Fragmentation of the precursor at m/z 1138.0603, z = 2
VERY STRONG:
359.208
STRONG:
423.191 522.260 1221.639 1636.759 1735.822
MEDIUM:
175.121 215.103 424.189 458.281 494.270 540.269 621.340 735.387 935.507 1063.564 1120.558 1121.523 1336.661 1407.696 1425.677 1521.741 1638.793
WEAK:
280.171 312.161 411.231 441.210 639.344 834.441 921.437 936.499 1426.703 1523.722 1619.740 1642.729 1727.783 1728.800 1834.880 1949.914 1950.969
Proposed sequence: EPVDVVDNADGTQTVNYVPSR
Reliability: 0.99
Alternative assignments: none
Precursor mass error: +13.0 ppm | Intensity explained: 78% | Measured neutral mass: 2274.106 Da | Cleavage: one end was not made by the enzyme
Matched peaks:
ion	m/z
y1	175.121
int. VD	215.103
y3	359.208
b4-H2O	423.191
b4	441.210
y4	458.281
b5-H2O	522.260
b5	540.269
y5	621.340
b6	639.344
y6	735.387
y7	834.441
b9-H2O	921.437
y8	935.507
y9	1063.564
y11	1221.639
y12	1336.661
y13	1407.696
y14	1521.741
b15-NH3	1523.722
y15-NH3	1619.740
y15	1636.759
y16	1735.822
y17	1834.880
y18	1949.914

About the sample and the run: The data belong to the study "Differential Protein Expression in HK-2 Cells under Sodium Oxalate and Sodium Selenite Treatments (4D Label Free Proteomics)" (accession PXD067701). Biological source: Homo sapiens. Sample details: strain: HK-2; material: cells. The sample was digested using trypsin. Mass spectrometer: Q Exactive. Fragmentation method: HCD.